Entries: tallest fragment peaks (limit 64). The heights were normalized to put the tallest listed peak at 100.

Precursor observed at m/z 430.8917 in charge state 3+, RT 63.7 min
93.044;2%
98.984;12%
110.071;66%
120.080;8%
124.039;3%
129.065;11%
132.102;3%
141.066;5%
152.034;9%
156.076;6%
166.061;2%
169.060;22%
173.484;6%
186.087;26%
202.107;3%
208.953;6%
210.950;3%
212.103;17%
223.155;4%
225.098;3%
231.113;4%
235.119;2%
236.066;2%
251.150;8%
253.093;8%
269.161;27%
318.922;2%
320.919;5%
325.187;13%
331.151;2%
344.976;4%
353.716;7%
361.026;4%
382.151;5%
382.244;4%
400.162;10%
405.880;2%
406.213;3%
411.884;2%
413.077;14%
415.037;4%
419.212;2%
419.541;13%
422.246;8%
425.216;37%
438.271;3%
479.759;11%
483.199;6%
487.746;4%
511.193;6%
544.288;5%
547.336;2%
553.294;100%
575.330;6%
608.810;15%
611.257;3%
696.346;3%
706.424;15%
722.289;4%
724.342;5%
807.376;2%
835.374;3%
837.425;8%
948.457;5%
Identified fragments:
m/z 132.102: y1
m/z 269.161: y2
m/z 382.244: y3
m/z 706.424: y6
m/z 353.716: y6^2+
m/z 422.246: y7^2+
m/z 479.759: y8^2+
m/z 553.294: y9^2+
m/z 411.884: y10^3+
m/z 186.087: b2
m/z 251.150: y2-H2O
m/z 544.288: y9-H2O^2+
m/z 608.810: y10-NH3^2+
m/z 169.060: b2-NH3
m/z 425.216: p-NH3^3+
m/z 212.103: int PN
m/z 225.098: int DH-CO
m/z 235.119: int HP
m/z 253.093: int DH
m/z 325.187: int PNI
m/z 400.162: int FDH
m/z 438.271: int PNII
m/z 575.330: int PNIIH
m/z 110.071: immonium H
m/z 120.080: immonium F
Putative IDs: {"GQFDHPNIIHL": "99%"}
Matched intensity: 69%; Bond coverage: 8 of 10; Order not shown by the fragments: P6-I8

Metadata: The sample was obtained from Homo sapiens. Recorded for this sample: run type: fraction series; strain: SK-N-MC expressing HLA-A*02:01; material: cells; health: Ewing sarcoma; treatment: interferon gamma; dose: 100 IU/mL; time: 24 h; extract: HLA class I peptides (bb7.2 immunoprecipitation); fraction: 3. The experiment did not involve protease digestion of the sample. Spectra from Orbitrap Fusion, fragmentation method HCD.